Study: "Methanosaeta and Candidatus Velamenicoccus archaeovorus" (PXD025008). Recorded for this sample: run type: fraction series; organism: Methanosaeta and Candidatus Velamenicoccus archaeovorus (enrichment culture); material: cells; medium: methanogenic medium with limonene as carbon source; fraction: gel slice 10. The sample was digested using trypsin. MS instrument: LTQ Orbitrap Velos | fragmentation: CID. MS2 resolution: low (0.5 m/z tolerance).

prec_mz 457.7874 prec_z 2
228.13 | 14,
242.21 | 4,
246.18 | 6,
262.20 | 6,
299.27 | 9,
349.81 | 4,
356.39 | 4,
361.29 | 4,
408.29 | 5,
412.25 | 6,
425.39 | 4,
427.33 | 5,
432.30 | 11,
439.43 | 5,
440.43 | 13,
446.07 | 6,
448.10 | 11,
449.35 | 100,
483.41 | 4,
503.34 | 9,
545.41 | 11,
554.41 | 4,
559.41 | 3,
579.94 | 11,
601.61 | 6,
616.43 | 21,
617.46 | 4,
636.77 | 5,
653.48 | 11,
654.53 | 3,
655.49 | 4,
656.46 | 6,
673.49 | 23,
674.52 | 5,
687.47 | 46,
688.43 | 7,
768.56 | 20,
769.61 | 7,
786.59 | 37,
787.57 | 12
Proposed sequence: GQILAALTK, 0.80 / another sequence or form, 0.20
Precursor neutral mass: 913.560 Da
Peak labels:
299.27 → b(3)
361.29 → y(3)
412.25 → b(4)
432.30 → y(4)
483.41 → b(5)
503.34 → y(5)
554.41 → b(6)
616.43 → y(6)
617.46 → y(6) isotope
768.56 → b(8)
769.61 → b(8) isotope